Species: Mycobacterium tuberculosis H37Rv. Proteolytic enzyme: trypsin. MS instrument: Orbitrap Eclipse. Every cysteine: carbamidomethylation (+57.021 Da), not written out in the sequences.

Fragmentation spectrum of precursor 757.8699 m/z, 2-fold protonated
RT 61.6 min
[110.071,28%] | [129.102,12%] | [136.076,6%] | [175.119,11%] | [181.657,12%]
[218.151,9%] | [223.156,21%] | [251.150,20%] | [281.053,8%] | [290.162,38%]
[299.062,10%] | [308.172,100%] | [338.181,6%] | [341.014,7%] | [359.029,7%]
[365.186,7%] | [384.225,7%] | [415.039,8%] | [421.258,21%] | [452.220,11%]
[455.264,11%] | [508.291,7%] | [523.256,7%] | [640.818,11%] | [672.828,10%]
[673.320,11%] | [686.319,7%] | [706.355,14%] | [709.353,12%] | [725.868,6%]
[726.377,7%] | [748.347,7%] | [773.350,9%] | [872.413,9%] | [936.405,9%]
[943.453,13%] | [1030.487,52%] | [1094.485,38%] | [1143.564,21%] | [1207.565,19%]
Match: GIHISAYSYASM(ox)AK
Confidence: high, 99%
Formula: C67H103N17O21S | Theoretical neutral mass: 1513.7235 Da | Precursor mass error: +1.1 ppm | Cleavages seen: 11 of 13 | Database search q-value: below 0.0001 | Protein's organism: Mycobacterium tuberculosis | Precursor neutral mass: 1513.725 Da
Fragment matches:
| m/z | ion |
|---|---|
| 218.151 | y2 |
| 365.186 | y3 |
| 452.220 | y4 |
| 523.256 | y5 |
| 686.319 | y6 |
| 773.350 | y7 |
| 936.405 | y8 |
| 1094.485 | y10 |
| 1207.565 | y11 |
| 672.828 | y12^2+ |
| 308.172 | b3 |
| 421.258 | b4 |
| 508.291 | b5 |
| 129.102 | y1-H2O |
| 709.353 | y7-CH4SO |
| 872.413 | y8-CH4SO |
| 943.453 | y9-CH4SO |
| 1030.487 | y10-CH4SO |
| 1143.564 | y11-CH4SO |
| 640.818 | y12-CH4SO^2+ |
| 290.162 | b3-H2O |
| 725.868 | precursor-CH4SO^2+ |
| 223.156 | int(IH-CO) |
| 251.150 | int(IH) |
| 338.181 | int(HIS) |
| 110.071 | imm(H) |
| 136.076 | imm(Y) |
| 726.377 | precursor-CH4SO^2+ 13C |